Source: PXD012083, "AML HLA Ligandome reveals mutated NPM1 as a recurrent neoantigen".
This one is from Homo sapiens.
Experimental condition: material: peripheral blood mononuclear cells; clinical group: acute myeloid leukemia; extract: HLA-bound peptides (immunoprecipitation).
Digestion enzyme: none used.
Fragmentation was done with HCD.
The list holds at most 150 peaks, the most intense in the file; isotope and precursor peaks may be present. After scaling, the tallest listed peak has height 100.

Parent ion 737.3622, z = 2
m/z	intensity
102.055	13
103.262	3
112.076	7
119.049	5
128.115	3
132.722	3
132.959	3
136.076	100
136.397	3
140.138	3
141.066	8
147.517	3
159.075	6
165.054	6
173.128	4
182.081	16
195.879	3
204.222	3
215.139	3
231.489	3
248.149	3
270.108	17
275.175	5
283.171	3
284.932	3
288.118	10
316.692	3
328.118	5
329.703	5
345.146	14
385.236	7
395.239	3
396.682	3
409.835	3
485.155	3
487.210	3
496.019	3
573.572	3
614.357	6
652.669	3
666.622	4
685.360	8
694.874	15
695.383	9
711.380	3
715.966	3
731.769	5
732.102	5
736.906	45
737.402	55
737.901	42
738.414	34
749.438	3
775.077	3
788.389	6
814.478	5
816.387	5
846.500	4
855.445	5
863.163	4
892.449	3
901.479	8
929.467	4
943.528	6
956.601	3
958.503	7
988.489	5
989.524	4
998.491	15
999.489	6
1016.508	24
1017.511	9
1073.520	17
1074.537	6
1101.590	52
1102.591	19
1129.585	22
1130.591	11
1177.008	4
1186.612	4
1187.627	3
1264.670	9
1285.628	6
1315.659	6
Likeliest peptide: GTEIDGRSISLYY
Conf.: 99%
Mods: none | Chemical formula: C65H100N16O23 | Mass error: -3.3 ppm | Share of listed intensity explained: 49% | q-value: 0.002 | Organism: Homo sapiens | Observed mass: 1472.710 Da | Stretches of unproven order: G1-T2, R7-S8
Interpreted peaks: 102.055 = imm E | 136.076 = imm Y | 141.066 = b2-H2O | 159.075 = b2 | 182.081 = y1 | 270.108 = b3-H2O | 288.118 = b3 | 345.146 = y2 | 788.389 = a8 | 816.387 = b8 | 901.479 = y7 | 929.467 = b9 | 958.503 = y8 | 998.491 = b10-H2O | 999.489 = b10-H2O isotope | 1016.508 = b10 | 1017.511 = b10 isotope | 1073.520 = y9 | 1101.590 = a11 | 1102.591 = a11 isotope | 1129.585 = b11 | 1130.591 = b11 isotope | 1186.612 = y10 | 1315.659 = y11